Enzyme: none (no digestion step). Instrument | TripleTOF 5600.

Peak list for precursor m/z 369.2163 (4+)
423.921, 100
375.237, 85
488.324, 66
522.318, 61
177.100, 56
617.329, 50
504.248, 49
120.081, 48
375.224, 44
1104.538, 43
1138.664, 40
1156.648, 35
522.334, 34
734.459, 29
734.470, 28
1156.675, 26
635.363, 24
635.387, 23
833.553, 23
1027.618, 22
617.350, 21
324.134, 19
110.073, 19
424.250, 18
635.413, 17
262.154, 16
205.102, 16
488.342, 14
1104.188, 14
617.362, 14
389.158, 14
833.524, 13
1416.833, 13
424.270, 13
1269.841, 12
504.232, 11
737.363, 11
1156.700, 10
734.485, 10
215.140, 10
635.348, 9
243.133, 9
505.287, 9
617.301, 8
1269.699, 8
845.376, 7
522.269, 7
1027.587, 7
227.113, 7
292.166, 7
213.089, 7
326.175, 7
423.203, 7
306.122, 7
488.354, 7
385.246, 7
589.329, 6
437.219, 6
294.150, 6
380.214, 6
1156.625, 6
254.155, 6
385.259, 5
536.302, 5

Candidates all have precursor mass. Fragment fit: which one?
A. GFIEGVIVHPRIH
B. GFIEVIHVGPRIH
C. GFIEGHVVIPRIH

The answer is C, GFIEGHVVIPRIH. Totals of matched b and y ions: 9 for A, 8 for B and 12 for C.

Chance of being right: 99%
Labelled peaks: 423.921: y11+++; 522.318: y4; 177.100: a2; 504.248: b5; 120.081: imm(F); 1138.664: y10-H2O; 1156.648: y10; 734.470: y6; 635.363: y11++; 635.387: y5; 1027.618: y9; 324.134: EGH internal; 110.073: imm(H); 424.250: y11+++ M+1; 205.102: b2; 833.524: y7; 1416.833: y12; 215.140: IE-CO internal; 243.133: IE internal; 505.287: y4-NH3; 1269.699: y11; 423.203: EGHV internal; 306.122: EGH-H2O internal; 437.219: IEGH internal